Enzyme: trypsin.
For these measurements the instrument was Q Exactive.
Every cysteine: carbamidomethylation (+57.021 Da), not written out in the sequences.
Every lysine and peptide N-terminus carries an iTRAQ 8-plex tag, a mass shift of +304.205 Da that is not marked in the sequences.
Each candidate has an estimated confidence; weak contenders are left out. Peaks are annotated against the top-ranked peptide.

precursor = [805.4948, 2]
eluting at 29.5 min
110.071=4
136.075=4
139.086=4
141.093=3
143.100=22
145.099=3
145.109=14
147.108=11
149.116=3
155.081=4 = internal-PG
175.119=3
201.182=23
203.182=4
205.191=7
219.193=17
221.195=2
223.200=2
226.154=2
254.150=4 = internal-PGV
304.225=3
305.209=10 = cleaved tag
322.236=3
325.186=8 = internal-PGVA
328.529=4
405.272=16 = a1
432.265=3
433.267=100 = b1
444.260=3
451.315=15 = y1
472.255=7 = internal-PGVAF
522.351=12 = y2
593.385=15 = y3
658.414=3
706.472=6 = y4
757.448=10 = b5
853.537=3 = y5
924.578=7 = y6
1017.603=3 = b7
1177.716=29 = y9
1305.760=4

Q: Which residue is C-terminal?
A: Lysine [K].

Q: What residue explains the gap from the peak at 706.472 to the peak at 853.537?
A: Difference 147.065, in line with phenylalanine (F) (residue mass 147.068).

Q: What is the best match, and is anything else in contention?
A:
1. QPGVAFIAAK - 0.99